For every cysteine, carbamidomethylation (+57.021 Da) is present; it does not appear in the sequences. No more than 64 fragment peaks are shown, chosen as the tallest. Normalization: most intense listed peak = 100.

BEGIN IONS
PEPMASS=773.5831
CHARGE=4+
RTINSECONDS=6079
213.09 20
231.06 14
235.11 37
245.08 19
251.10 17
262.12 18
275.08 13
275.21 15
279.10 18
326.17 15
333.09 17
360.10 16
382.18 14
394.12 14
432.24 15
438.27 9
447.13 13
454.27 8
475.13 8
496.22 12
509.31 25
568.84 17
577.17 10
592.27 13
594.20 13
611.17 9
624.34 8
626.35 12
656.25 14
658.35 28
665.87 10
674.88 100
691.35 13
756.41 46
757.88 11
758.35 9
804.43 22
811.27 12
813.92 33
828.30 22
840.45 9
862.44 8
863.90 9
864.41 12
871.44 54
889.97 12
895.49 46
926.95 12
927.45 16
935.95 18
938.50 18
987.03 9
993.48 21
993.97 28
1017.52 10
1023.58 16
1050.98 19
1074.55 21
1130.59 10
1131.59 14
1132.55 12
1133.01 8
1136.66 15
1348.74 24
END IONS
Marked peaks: 275.21 [y2 +KK], 438.27 [y3 +Y], 509.31 [y4 +A], 624.34 [y5 +D], 895.49 [y8 +GTL], 1023.58 [y9 +K], 1136.66 [y10 +L], 568.84 [y10++], 626.35 [y11++ +D], 1348.74 [y12 +P], 674.88 [y12++], 756.41 [y13++ +Y], 813.92 [y14++ +D], 871.44 [y15++ +D], 935.95 [y16++ +E], 993.48 [y17++ +D], 1050.98 [y18++ +D], 235.11 [b2 +SF], 382.18 [b3 +F], 496.22 [b4 +N], 656.25 [b5 +C], 828.30 [b7 +GD], 665.87 [y12-H2O++], 926.95 [y16-H2O++], 927.45 [y16-NH3++], 811.27 [b7-NH3], 213.09 [int(PD)], 231.06 [int(DD)], 245.08 [int(DE)], 251.10 [int(DY-CO)], 262.12 [int(FN)], 275.08 [int(NC)], 279.10 [int(DY)], 326.17 [int(PDL)], 333.09 [int(CGD)], 360.10 [int(DDE)], 394.12 [int(DYD)], 447.13 [int(NCGD)], 475.13 [int(DDED)], 993.97 [y17++ iso1]
Top candidate: SFFNCGDYDDEDDYPDLKGTLDAYKK - confident, 99%
Modified residues: only the fixed ones; Formula: C136H191N31O50S; Monoisotopic mass: 3090.3077 Da; Explained intensity: 74%; Order not fixed by the main ion series: S1-F2, G6-D7, G19-L21

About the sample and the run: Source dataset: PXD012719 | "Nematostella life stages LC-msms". The sample material stems from Nematostella vectensis. The peptides come from proteins digested with trypsin. The instrument in this experiment was Q Exactive; ions were fragmented by HCD.